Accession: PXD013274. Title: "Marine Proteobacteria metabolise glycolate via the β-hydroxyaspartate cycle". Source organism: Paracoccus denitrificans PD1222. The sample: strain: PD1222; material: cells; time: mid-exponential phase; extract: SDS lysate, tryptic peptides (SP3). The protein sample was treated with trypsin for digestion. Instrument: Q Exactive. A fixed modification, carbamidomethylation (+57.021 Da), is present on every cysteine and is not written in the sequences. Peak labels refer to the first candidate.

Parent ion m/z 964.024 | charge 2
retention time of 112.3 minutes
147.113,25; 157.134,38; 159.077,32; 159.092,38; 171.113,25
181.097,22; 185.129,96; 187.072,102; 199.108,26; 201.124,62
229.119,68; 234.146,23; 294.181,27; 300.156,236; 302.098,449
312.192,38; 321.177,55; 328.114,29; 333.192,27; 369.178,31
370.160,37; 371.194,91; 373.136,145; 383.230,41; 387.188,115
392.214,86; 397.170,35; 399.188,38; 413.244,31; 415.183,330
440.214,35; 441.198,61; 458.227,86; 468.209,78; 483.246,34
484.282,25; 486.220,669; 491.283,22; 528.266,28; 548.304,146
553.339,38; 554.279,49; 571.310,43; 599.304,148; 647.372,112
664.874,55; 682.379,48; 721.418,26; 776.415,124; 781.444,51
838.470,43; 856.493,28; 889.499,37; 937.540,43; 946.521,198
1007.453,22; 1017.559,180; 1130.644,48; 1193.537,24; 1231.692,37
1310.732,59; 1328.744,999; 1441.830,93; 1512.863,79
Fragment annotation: 147.113 = y1, 157.134 = internal-IA-CO, 159.077 = a2, 171.113 = internal-GI, 181.097 = internal-PT-H2O, 185.129 = internal-IA, 187.072 = b2, 199.108 = internal-PT, 201.124 = internal-DI-CO, 229.119 = internal-DI, 234.146 = y2, 294.181 = internal-LPT-H2O, 300.156 = internal-ADI, 302.098 = b3, 312.192 = internal-LPT, 321.177 = y3, 371.194 = internal-ADIA, 383.230 = internal-ALPT, 387.188 = a4, 392.214 = y4, 397.170 = b4-H2O, 415.183 = b4, 458.227 = a5, 468.209 = b5-H2O, 486.220 = b5, 491.283 = y5, 548.304 = y6, 571.310 = a6, 599.304 = b6, 647.372 = y7, 664.874 = y14++, 721.418 = y15++, 776.415 = y8, 889.499 = y9, 946.521 = y10, 1017.559 = y11, 1130.644 = y12, 1231.692 = y13, 1310.732 = y14-H2O, 1328.744 = y14, 1441.830 = y15, 1512.863 = y16
Call: DADIALPTLAGIEVGVASSK
Reliability: 0.99
Molecular formula: C84H143N21O30
Calculated mass: 1926.0310 Da
Share of listed intensity explained: 85%
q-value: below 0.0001
Protein: Glutamine--fructose-6-phosphate aminotransferase [isomerizing] (glmS, A1AZN7)
Precursor neutral mass: 1926.033 Da